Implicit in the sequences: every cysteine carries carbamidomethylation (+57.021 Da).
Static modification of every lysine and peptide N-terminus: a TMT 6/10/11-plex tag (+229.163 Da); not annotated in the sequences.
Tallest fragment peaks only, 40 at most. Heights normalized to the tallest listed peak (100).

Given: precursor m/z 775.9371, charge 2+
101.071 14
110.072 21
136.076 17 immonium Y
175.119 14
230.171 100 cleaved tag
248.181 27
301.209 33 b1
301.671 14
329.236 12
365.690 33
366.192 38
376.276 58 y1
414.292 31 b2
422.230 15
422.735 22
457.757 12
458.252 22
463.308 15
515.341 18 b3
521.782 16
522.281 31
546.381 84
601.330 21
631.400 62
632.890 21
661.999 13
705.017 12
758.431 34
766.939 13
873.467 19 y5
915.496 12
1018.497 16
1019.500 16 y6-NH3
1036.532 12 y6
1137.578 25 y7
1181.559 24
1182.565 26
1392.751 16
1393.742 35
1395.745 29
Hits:
  AITYGYYNK (confidence 99%)
Modified residues: only the fixed ones
Chemical formula: C68[13C]8H113N13[15N]2O19
Monoisotopic mass: 1549.8546 Da
Error: +3.2 ppm
Observed mass: 1549.860 Da
Stretches of unproven order: G5-N8

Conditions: The sample analysed here came from Rattus norvegicus. Sample conditions: material: adenohypophysis; multiplexed conditions: negative control and GnRH (gonadorelin) treated. Cleaved with trypsin. Setup: Q Exactive HF, HCD.